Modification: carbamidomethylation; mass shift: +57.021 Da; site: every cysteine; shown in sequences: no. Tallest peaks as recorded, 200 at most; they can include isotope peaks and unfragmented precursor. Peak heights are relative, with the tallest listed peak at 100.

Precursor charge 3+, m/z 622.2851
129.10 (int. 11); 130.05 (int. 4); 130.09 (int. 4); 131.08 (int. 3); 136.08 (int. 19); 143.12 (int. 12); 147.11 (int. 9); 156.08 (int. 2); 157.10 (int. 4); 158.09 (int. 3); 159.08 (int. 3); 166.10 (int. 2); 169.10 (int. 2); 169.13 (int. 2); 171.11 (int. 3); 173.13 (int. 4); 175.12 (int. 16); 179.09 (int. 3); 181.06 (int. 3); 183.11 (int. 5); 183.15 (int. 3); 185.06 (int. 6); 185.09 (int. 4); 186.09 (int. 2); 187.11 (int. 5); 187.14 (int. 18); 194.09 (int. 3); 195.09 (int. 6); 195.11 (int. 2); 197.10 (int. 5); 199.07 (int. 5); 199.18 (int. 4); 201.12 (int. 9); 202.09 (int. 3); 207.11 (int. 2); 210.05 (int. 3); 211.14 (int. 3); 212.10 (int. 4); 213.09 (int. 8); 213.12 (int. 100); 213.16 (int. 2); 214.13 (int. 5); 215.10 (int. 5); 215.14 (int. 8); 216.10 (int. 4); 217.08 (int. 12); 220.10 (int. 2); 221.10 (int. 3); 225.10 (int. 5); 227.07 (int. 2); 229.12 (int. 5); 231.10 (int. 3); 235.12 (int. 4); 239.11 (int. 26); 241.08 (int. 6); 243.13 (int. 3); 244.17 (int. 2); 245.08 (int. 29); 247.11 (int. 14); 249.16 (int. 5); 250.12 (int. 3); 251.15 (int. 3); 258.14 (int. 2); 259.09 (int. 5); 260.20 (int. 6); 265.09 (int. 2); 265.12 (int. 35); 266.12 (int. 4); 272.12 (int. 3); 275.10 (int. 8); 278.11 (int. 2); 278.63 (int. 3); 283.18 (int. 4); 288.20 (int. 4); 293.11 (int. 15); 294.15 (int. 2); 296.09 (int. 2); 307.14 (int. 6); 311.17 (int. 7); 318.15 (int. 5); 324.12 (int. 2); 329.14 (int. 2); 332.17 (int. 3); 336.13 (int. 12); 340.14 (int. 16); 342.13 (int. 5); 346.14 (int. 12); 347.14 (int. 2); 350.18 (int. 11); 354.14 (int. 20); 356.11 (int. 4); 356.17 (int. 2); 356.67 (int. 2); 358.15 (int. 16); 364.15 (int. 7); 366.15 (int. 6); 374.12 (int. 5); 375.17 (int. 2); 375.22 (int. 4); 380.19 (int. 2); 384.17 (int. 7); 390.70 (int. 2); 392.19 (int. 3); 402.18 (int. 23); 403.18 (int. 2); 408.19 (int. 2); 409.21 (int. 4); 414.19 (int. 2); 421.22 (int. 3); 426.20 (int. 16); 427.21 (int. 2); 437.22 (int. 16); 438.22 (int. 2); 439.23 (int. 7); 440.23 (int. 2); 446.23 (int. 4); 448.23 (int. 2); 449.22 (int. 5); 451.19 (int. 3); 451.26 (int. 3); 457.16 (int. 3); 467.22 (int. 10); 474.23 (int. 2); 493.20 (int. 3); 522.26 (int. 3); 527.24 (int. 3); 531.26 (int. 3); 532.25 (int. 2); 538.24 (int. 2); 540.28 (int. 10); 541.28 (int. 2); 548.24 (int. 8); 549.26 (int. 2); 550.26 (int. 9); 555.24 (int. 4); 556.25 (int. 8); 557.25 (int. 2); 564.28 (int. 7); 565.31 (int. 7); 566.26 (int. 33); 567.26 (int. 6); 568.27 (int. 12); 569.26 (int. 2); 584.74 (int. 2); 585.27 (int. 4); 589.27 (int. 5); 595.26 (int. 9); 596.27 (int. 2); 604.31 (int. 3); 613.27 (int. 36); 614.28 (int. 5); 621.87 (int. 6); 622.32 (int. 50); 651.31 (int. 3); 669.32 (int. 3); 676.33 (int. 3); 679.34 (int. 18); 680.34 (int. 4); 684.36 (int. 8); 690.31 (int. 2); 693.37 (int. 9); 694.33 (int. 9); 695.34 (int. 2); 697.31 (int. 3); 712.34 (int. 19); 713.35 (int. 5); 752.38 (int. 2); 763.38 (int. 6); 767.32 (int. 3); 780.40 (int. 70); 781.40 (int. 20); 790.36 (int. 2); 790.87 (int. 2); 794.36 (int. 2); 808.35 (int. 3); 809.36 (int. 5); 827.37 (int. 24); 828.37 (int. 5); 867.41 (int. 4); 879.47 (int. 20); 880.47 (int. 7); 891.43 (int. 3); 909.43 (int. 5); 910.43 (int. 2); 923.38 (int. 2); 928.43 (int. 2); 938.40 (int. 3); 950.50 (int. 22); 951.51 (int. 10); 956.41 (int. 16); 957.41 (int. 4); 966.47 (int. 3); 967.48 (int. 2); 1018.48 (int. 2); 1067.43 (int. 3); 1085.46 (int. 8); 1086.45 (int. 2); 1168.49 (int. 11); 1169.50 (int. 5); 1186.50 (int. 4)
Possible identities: {"HTYPGGVDEETIESHPP": 0.99}
Modifications: none | Formula: C81H117N21O30 | Error: +3.2 ppm | Bond coverage: 14 of 16 | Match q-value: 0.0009 | Taxon: Caenorhabditis elegans | Termini: one end was not made by the enzyme | Order not shown by the fragments: H1-T2
Explained peaks:
* 213.12 = y2
* 350.18 = y3
* 437.22 = y4
* 566.26 = y5
* 679.34 = y6
* 909.43 = y8
* 239.11 = b2
* 402.18 = b3
* 250.12 = b4 2+
* 556.25 = b5
* 278.63 = b5 2+
* 613.27 = b6
* 307.14 = b6 2+
* 712.34 = b7
* 356.67 = b7 2+
* 827.37 = b8
* 414.19 = b8 2+
* 956.41 = b9
* 1085.46 = b10
* 1186.50 = b11
* 332.17 = y3-H2O
* 548.24 = y5-H2O
* 891.43 = y8-H2O
* 221.10 = b2-H2O
* 384.17 = b3-H2O
* 538.24 = b5-H2O
* 595.26 = b6-H2O
* 694.33 = b7-H2O
* 809.36 = b8-H2O
* 938.40 = b9-H2O
* 1067.43 = b10-H2O
* 1168.49 = b11-H2O
* 584.74 = b11-H2O 2+
* 129.10 = internal GV-CO
* 157.10 = internal GV
* 187.11 = internal VD-CO
* 187.14 = internal TI-CO
* 197.10 = internal SH-CO
* 199.07 = internal ES-H2O
* 212.10 = internal PGG
* 215.10 = internal VD
* 215.14 = internal TI
* 217.08 = internal ES
* 225.10 = internal SH
* 227.07 = internal DE-H2O
* 231.10 = internal ET
* 235.12 = internal HP
* 241.08 = internal EE-H2O
* 243.13 = internal IE
* 245.08 = internal DE
* 247.11 = internal TY-H2O
* 259.09 = internal EE
* 265.12 = internal TY
* 272.12 = internal GVD
* 311.17 = internal PGGV
* 329.14 = internal GGVD
* 336.13 = internal ESH-H2O
* 354.14 = internal ESH
* 356.11 = internal DEE-H2O
* 374.12 = internal DEE
* 375.17 = internal YPGG
* 426.20 = internal PGGVD
* 451.19 = internal ESHP
* 467.22 = internal IESH
* 555.24 = internal PGGVDE
* 136.08 = immonium Y
* 214.13 = y2 13C
* 266.12 = internal TY 13C
* 403.18 = b3 13C
* 438.22 = y4 13C
* 557.25 = b5 13C
* 567.26 = y5 13C
* 596.27 = b6-H2O 13C
* 614.28 = b6 13C
* 695.34 = b7-H2O 13C
* 713.35 = b7 13C
* 828.37 = b8 13C
* 910.43 = y8 13C
* 957.41 = b9 13C
* 1169.50 = b11-H2O 13C

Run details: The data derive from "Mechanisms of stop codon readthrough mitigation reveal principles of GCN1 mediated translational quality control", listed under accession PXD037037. The study covers Caenorhabditis elegans and Homo sapiens. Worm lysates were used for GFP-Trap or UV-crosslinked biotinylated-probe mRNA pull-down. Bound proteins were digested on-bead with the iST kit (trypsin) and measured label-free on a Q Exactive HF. Digestion of the proteins employed trypsin. Instrument: Q Exactive HF (fragmentation by HCD).